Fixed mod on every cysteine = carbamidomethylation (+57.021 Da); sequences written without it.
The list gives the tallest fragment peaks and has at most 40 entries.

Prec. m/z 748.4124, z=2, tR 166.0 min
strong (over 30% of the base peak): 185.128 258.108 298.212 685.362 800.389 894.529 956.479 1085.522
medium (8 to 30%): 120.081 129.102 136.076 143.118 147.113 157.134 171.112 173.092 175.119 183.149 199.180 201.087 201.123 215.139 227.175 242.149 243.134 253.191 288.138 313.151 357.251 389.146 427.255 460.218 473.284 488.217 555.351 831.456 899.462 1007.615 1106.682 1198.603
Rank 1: IAILEGVDPDGQLR
Match confidence: very strong
Modifications: none
Monoisotopic mass: 1494.8042 Da
Precursor error: +4.0 ppm
Cleavages seen: 9 of 13
Peak labels:
175.12	y1
473.28	y4
685.36	y6
800.39	y7
899.46	y8
956.48	y9
1085.52	y10
1198.60	y11
185.13	b2
298.21	b3
157.13	a2
199.18	int(IL-CO)
215.14	int(LE-CO)
227.18	int(IL)
242.15	int(QL)
243.13	int(LE)
427.26	int(AILE)

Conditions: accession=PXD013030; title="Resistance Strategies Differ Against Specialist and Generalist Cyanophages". Conditions of this sample: organism: Synechococcus; treatment: cyanophage infection. The proteins had been digested by trypsin. MS2 spectra: HCD, acquired on Q Exactive.